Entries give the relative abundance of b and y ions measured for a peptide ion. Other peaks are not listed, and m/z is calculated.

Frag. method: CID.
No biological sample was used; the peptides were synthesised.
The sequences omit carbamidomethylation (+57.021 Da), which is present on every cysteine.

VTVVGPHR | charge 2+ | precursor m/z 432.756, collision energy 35
175.119	21	y1+
201.123	22	b2+
233.630	5	y4++
283.164	11	y5++
300.192	16	b3+
312.178	3	y2+
332.698	57	y6++
345.700	4	b7++
383.222	38	y7++
399.260	31	b4+
409.231	37	y3+
456.282	6	b5+
466.252	100	y4+
553.334	2	b6+
565.320	58	y5+
664.389	47	y6+
690.393	10	b7+
765.437	12	y7+

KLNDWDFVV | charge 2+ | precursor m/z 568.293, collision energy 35
217.155	4	y2+
242.186	1	b2+
329.171	1	b5++
356.229	1	b3+
364.223	1	y3+
460.219	7	b7++
471.256	2	b4+
479.250	2	y4+
509.753	100	b8++
657.336	3	b5+
665.329	1	y5+
772.362	2	b6+
780.356	1	y6+
894.399	1	y7+
919.431	28	b7+
1018.499	33	b8+

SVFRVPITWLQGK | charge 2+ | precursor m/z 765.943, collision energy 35
332.193	19	y3+
334.176	4	b3+
343.703	1	b6++
400.245	1	b7++
423.248	1	y7++
445.277	34	y4+
450.769	2	b8++
490.277	37	b4+
521.308	5	y9++
543.808	20	b9++
589.346	46	b5+
599.359	5	y10++
600.350	11	b10++
631.356	46	y5+
664.380	6	b11++
672.893	22	y11++
686.398	4	b6+
692.890	9	b12++
722.427	7	y12++
732.404	52	y6+
799.482	69	b7+
845.488	4	y7+
900.530	55	b8+
942.541	74	y8+
1041.609	19	y9+
1086.609	73	b9+
1197.710	1	y10+
1199.693	100	b10+
1327.752	73	b11+
1344.779	2	y11+
1384.774	18	b12+

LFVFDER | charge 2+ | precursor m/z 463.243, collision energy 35
175.119	1	y1+
261.160	45	b2+
283.632	1	y4++
304.162	11	y2+
333.166	3	y5++
360.228	15	b3+
406.701	1	y6++
419.188	6	y3+
507.297	2	b4+
566.257	35	y4+
622.324	8	b5+
665.325	100	y5+
751.366	1	b6+
812.394	4	y6+

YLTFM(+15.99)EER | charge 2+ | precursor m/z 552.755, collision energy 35
175.119	2	y1+
277.155	24	b2+
304.162	4	y2+
364.158	1	y5++
378.202	10	b3+
414.681	12	y6++
433.204	4	y3+
471.223	3	y7++
525.271	1	b4+
580.240	11	y4+
672.306	2	b5+
727.308	22	y5+
801.349	2	b6+
828.356	100	y6+
930.391	3	b7+
941.440	2	y7+

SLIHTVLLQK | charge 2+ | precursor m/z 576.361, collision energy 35
201.123	13	b2+
275.171	8	y2+
314.207	6	b3+
326.195	1	b6++
351.231	1	y6++
382.737	1	b7++
388.255	16	y3+
419.761	96	y7++
439.279	2	b8++
451.266	30	b4+
476.303	79	y8++
501.340	24	y4+
503.308	2	b9++
532.845	5	y9++
552.314	16	b5+
600.408	29	y5+
651.382	12	b6+
701.456	100	y6+
764.466	29	b7+
838.515	92	y7+
877.551	23	b8+
951.599	22	y8+
1005.609	19	b9+
1064.683	1	y9+

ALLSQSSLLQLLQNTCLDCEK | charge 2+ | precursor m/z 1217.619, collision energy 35
436.186	17	y3+
513.303	3	b5+
551.213	15	y4+
600.335	3	b6+
640.784	2	y10++
664.297	15	y5+
687.367	6	b7+
697.326	2	y11++
761.355	2	y12++
800.451	12	b8+
817.897	1	y13++
824.328	35	y6+
874.440	3	y14++
913.535	22	b9+
925.375	41	y7+
961.471	2	y16++
1025.501	4	y17++
1039.418	87	y8+
1041.594	31	b10+
1069.017	14	y18++
1125.559	12	y19++
1154.678	67	b11+
1167.477	100	y9+
1267.762	42	b12+
1280.561	77	y10+
1393.645	68	y11+
1395.821	29	b13+
1509.864	19	b14+
1521.704	66	y12+
1610.911	20	b15+
1634.788	43	y13+
1747.872	9	y14+
1770.942	5	b16+
1834.904	16	y15+
1884.026	16	b17+
1921.936	9	y16+
1999.053	12	b18+

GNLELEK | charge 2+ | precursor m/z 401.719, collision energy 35
147.113	22	y1+
172.072	42	b2+
276.155	15	y2+
285.156	21	b3+
316.187	8	y5++
373.208	9	y6++
389.239	51	y3+
414.198	5	b4+
518.282	59	y4+
527.282	5	b5+
631.366	100	y5+
656.325	18	b6+
745.409	1	y6+

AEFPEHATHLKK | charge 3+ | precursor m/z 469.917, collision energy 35
138.108	1	y2++
147.113	3	y1+
194.650	1	y3++
201.087	100	b2+
263.179	1	y4++
275.208	2	y2+
313.703	1	y5++
348.155	25	b3+
349.221	7	y6++
356.158	1	b6++
388.292	2	y3+
391.677	1	b7++
417.751	9	y7++
442.201	2	b8++
445.208	1	b4+
482.272	5	y8++
525.351	2	y4+
567.272	2	b10++
574.251	2	b5+
626.398	2	y5+
631.320	25	b11++
668.854	43	y11++
697.436	2	y6+
711.310	1	b6+
782.347	1	b7+
834.494	3	y7+
883.394	1	b8+
963.537	1	y8+
1020.453	1	b9+
1060.590	1	y9+
1133.537	1	b10+

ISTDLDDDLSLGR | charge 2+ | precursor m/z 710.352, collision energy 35
201.123	1	b2+
232.140	15	y2+
302.171	1	b3+
345.224	18	y3+
388.201	1	y7++
417.198	20	b4+
432.257	55	y4+
502.256	11	y9++
530.282	15	b5+
545.341	22	y5+
559.770	1	y10++
610.294	50	y11++
645.309	17	b6+
653.810	18	y12++
660.367	22	y6+
760.336	9	b7+
775.394	35	y7+
875.363	15	b8+
890.421	100	y8+
988.447	17	b9+
1003.505	35	y9+
1075.479	6	b10+
1118.532	23	y10+
1188.563	7	b11+
1219.580	29	y11+
1245.584	3	b12+
1306.612	10	y12+

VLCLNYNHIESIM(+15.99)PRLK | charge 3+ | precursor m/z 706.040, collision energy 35
213.160	3	b2+
257.179	1	y4++
260.197	1	y2+
330.697	1	y5++
373.190	9	b3+
387.239	2	y6++
416.298	1	y3+
430.755	2	y7++
486.274	2	b4+
495.276	2	y8++
507.745	2	b8++
513.351	6	y4+
551.818	1	y9++
564.287	1	b9++
600.317	2	b5+
620.348	2	y10++
628.808	1	b10++
660.386	5	y5+
672.324	2	b11++
677.369	5	y11++
728.866	1	b12++
758.901	12	y12++
763.381	1	b6+
773.470	1	y6+
802.384	2	b13++
815.922	37	y13++
860.502	2	y7+
872.464	46	y14++
928.961	1	b15++
952.479	100	y15++
985.503	2	b16++
989.545	2	y8+
1009.022	6	y16++
1014.483	2	b8+
1102.629	1	y9+
1127.567	1	b9+
1239.688	1	y10+
1256.609	1	b10+
1456.725	1	b12+

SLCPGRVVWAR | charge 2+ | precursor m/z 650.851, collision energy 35
201.123	7	b2+
246.156	9	y2+
336.168	1	b6++
361.154	20	b3+
385.703	4	b7++
422.251	2	y7++
432.235	30	y3+
435.237	1	b8++
458.207	1	b4+
470.777	71	y8++
515.228	3	b5+
528.276	5	b9++
531.304	31	y4+
550.793	42	y9++
563.795	6	b10++
607.335	13	y10++
630.372	64	y5+
671.329	21	b6+
770.398	15	b7+
786.473	2	y6+
843.495	3	y7+
869.466	58	b8+
940.548	19	y8+
1055.546	33	b9+
1100.578	4	y9+
1126.583	100	b10+
1213.662	1	y10+